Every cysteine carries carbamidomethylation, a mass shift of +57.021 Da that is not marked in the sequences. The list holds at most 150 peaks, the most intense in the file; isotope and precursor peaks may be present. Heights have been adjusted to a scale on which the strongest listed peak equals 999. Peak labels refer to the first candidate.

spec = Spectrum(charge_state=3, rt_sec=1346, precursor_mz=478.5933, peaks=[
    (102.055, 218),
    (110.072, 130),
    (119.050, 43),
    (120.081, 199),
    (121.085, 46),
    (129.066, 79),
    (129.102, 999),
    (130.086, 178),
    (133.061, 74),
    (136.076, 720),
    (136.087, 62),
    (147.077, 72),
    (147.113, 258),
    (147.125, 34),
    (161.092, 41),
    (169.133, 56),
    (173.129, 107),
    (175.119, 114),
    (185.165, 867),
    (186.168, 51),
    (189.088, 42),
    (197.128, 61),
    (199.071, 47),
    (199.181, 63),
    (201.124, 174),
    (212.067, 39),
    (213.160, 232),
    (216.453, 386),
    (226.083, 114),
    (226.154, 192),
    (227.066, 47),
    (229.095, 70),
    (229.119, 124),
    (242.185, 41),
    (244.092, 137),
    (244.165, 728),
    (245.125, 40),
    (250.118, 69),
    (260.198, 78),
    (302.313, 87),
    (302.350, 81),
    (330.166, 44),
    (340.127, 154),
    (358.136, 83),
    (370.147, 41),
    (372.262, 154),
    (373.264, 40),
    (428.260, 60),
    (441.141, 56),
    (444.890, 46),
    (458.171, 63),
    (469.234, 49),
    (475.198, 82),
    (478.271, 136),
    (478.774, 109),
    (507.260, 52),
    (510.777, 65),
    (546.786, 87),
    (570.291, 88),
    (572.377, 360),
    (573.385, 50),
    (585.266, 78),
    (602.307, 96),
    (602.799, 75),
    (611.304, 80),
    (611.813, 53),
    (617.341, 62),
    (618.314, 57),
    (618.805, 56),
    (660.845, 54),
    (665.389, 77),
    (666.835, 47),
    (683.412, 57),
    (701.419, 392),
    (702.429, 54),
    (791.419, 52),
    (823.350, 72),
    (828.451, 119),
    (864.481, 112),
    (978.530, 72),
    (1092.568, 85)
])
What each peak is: y1 = 147.11, y2 = 244.17, y3 = 372.26, y5 = 572.38, y6 = 701.42, y7 = 864.48, y8 = 978.53, y9 = 1092.57, y9++ = 546.79, y10++ = 611.30, y11++ = 660.85, b2 = 213.16, b5 = 570.29, y1-H2O = 129.10, y1-NH3 = 130.09, y2-H2O = 226.15, y6-H2O = 683.41, y10-H2O++ = 602.31, y10-NH3++ = 602.80, a2 = 185.17, SL-CO internal = 173.13, SL internal = 201.12, EN-H2O internal = 226.08, NN internal = 229.10, VE internal = 229.12, LK internal = 242.19, EN internal = 244.09, ESL internal = 330.17, ENN-H2O internal = 340.13, ENN internal = 358.14, Imm-E = 102.06, Imm-Y = 136.08, a2 iso1 = 186.17, y3 iso1 = 373.26, y5 iso1 = 573.39, y6 iso1 = 702.43
Match: IVENNYESLKPK (firm)
Mods: none
Bond coverage: 10 of 11
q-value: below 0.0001
Order not fixed by the main ion series: S8-L9

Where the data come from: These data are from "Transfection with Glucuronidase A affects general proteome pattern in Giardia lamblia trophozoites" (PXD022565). Sample: Giardia duodenalis assemblage B. Trophozoite pellets lysed in 8 M urea, reduced, alkylated, acetone precipitated, trypsin digested; 500 ng injected in triplicate on EASY-nLC 1000 C18 60 min gradient, Q Exactive HF, top-15 data-dependent acquisition. Sample conditions: strain: WBC6; material: trophozoites; genotype: wild type (untransfected); medium: modified TYI-S-33. Enzyme: trypsin. Acquired on Q Exactive HF with HCD.